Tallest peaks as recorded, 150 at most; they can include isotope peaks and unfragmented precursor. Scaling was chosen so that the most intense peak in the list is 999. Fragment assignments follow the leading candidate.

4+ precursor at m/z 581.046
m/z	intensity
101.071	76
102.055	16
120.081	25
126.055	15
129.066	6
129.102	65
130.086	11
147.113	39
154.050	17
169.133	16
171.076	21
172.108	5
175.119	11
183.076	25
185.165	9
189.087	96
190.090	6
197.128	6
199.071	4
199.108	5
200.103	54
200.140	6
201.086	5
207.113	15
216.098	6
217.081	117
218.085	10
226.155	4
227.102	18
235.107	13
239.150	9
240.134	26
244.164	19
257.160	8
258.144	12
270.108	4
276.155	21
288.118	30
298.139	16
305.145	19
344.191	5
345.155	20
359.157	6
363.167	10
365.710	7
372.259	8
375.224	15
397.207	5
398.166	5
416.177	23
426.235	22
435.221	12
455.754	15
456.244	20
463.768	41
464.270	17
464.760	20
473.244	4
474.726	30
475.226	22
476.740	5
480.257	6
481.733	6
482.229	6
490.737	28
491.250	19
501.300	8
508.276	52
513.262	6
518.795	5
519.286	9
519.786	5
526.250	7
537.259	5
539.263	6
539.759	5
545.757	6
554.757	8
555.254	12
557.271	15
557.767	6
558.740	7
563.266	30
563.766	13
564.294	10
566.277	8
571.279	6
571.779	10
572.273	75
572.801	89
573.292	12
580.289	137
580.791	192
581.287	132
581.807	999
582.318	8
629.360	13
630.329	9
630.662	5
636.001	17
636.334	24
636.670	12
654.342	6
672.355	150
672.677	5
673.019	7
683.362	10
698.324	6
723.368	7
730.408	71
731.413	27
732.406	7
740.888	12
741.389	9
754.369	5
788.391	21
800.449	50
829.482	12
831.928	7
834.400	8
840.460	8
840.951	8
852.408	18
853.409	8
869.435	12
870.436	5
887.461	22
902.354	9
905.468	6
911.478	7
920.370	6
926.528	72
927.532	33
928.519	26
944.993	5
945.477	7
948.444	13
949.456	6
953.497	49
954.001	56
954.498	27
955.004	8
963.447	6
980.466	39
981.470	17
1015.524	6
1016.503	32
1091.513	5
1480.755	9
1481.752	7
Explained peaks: y1 +K = 147.113 | y2 +P = 244.164 | y3 +K = 372.259 | y4 +E = 501.300 | y5 +Q = 629.360 | y6 +T = 730.408 | y6²⁺ = 365.710 | y7 +V = 829.482 | y8 +P = 926.528 | y8²⁺ = 463.768 | y13 = 1480.755 | y13²⁺ = 740.888 | y17²⁺ = 953.497 | y17³⁺ = 636.001 | b2 +SE = 217.081 | b3 +A = 288.118 | b4 +Q = 416.177 | b13²⁺ = 698.324 | y1-H2O = 129.102 | y1-NH3 = 130.086 | y2-H2O = 226.155 | y9-H2O²⁺ = 518.795 | y9-NH3²⁺ = 519.286 | y17-NH3²⁺ = 944.993 | b2-H2O = 199.071 | b3-H2O = 270.108 | b4-H2O = 398.166 | a2 = 189.087 | int. PEA = 298.139 | int. TQE = 359.157 | int. PEAK = 426.235 | immonium Q = 101.071 | immonium E = 102.055 | a2 iso1 = 190.090 | b2 iso1 = 218.085 | y8²⁺ iso1 = 464.270 | y9-NH3²⁺ iso1 = 519.786 | y17³⁺ iso1 = 636.334 | y17³⁺ iso2 = 636.670 | y6 iso1 = 731.413 | y13²⁺ iso1 = 741.389 | y8 iso1 = 927.532 | y17²⁺ iso1 = 954.001 | y17²⁺ iso2 = 954.498 | y17²⁺ iso3 = 955.004 | y13 iso1 = 1481.752
What it could be:
* SEAQPEAKPEAEQPVTQEKPK: near certain
Modifications: none
Chemical formula: C99H161N27O37
Calculated monoisotopic mass: 2320.1547 Da
Backbone bonds with an ion: 12 of 20
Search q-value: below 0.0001

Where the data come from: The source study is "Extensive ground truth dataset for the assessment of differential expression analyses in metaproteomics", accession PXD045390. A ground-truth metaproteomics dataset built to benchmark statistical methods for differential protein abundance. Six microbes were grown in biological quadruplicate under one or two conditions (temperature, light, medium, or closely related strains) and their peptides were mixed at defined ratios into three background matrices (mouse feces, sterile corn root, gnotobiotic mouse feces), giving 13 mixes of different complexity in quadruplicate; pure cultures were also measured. Digest: trypsin. MS/MS on Orbitrap Exploris 480, fragmentation by HCD.